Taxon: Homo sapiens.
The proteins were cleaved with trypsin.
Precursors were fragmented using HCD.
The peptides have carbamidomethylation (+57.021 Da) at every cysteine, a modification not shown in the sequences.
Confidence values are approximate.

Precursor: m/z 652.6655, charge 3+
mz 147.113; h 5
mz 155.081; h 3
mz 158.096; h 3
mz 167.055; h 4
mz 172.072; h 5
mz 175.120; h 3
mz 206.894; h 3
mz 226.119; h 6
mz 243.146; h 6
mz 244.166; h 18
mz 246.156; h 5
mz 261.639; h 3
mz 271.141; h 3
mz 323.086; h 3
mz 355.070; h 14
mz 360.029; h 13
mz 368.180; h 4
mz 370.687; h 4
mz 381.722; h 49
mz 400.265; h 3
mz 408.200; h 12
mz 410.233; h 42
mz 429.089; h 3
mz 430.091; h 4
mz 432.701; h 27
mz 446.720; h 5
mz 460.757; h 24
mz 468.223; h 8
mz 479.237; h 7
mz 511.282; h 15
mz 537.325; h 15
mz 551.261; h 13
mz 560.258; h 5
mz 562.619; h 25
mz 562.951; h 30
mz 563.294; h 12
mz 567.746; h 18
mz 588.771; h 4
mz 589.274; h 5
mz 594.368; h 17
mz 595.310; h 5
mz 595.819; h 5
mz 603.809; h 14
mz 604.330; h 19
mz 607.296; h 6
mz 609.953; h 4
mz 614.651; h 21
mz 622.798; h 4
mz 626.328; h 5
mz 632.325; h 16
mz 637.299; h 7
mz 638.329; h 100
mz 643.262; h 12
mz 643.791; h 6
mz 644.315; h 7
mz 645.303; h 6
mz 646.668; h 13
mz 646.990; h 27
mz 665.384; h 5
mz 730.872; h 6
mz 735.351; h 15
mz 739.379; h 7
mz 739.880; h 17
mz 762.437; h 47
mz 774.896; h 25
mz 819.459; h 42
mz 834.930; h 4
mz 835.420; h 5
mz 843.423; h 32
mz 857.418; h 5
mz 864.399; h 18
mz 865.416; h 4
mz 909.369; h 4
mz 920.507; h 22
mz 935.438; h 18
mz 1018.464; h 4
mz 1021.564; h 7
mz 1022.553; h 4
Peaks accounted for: 147.113 -> y1+ | 155.081 -> internal-GP | 172.072 -> b2+ | 226.119 -> internal-PGA | 243.146 -> a3+ | 244.166 -> y2+ | 271.141 -> b3+ | 368.180 -> b7++ | 381.722 -> y7++ | 400.265 -> y3+ | 408.200 -> b4+ | 410.233 -> y8++ | 432.701 -> b8++ | 460.757 -> y9++ | 468.223 -> b9++ | 479.237 -> b5+ | 511.282 -> y10++ | 537.325 -> y4+ | 560.258 -> b11-H2O++ | 562.619 -> y16+++ | 562.951 -> y16+++ iso1 | 588.771 -> b12-H2O++ | 589.274 -> b12-H2O++ iso1 | 607.296 -> b6+ | 614.651 -> y18+++ | 637.299 -> b13-H2O++ | 646.668 -> prec-H2O+++ | 646.990 -> prec-NH3+++ | 665.384 -> y6+ | 730.872 -> y14-NH3++ | 735.351 -> b7+ | 739.379 -> y14++ | 762.437 -> y7+ | 774.896 -> y15++ | 819.459 -> y8+ | 843.423 -> y16++ | 864.399 -> b8+ | 920.507 -> y9+ | 935.438 -> b9+ | 1018.464 -> b10-H2O+ | 1021.564 -> y10+
Proposed sequence: (carb)-AGVHAQQEATTGPGAHRPK
Confidence: 99%
PTMs: carbamylation on the N-terminus | Share of listed intensity explained: 63% | Bonds covered: 17 of 18 | From protein: Structure-specific endonuclease subunit SLX4 (SLX4, Q8IY92) | Protein positions: 1639-1657 | Organism: Homo sapiens | Order not shown by the fragments: G14-A15